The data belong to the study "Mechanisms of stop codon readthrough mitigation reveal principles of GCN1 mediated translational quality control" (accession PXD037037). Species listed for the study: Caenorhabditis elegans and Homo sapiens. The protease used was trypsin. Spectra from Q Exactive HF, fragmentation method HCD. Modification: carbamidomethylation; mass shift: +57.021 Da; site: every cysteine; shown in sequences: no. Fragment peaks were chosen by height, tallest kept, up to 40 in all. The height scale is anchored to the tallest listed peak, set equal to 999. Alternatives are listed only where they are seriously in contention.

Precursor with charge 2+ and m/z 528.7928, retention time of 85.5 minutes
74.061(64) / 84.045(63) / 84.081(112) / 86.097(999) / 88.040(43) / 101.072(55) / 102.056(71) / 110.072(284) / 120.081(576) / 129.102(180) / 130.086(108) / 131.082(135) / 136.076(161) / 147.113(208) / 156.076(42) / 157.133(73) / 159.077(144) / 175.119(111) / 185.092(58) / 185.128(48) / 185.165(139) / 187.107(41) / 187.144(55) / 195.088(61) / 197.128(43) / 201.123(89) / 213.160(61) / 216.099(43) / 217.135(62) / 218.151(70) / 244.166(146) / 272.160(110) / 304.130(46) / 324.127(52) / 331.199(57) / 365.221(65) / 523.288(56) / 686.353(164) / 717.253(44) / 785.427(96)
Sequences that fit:
1. SAIVYSAFAK, very high, 99%
PTMs: none | Chemical formula: C50H77N11O14 | Calculated monoisotopic mass: 1055.5651 Da | Matched intensity: 74% | Backbone bonds with an ion: 7 of 9 | Protein match: EGF-like domain-containing protein (kola-2, Q21850) | Residues: 1658-1667 | Taxon: Caenorhabditis elegans | Observed mass: 1055.571 Da
Fragment matches: 147.113 [y1]; 218.151 [y2]; 365.221 [y3]; 523.288 [y5]; 686.353 [y6]; 785.427 [y7]; 159.077 [b2]; 272.160 [b3]; 129.102 [y1-H2O]; 130.086 [y1-NH3]; 201.123 [y2-NH3]; 131.082 [a2]; 244.166 [a3]; 157.133 [int(AI-CO)]; 185.128 [int(AI)]; 185.165 [int(IV-CO)]; 213.160 [int(IV)]; 84.081 [immonium K-NH3]; 86.097 [immonium L/I]; 120.081 [immonium F]; 136.076 [immonium Y]